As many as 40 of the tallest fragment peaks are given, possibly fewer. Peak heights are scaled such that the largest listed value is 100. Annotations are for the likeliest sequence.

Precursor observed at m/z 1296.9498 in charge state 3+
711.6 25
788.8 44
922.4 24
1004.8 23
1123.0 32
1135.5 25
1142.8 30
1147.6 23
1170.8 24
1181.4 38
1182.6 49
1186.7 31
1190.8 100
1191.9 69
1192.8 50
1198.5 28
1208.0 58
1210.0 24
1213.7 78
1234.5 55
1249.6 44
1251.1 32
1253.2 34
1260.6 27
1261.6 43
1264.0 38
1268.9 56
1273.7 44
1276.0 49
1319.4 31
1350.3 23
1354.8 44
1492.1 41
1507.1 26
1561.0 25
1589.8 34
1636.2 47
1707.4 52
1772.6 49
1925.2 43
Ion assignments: none made
Proposed peptide: no peptide assigned
Neutral mass: 3887.828 Da

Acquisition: This one is from Selaginella moellendorffii. Experimental condition: run type: fraction series; material: green tissue; extract: native protein extract, size exclusion chromatography; fraction: SEC fraction 06. Protein cleavage by trypsin. Mass spectrometer: Orbitrap Fusion Lumos. Fragments were measured at unit resolution, so match them within 0.5 m/z.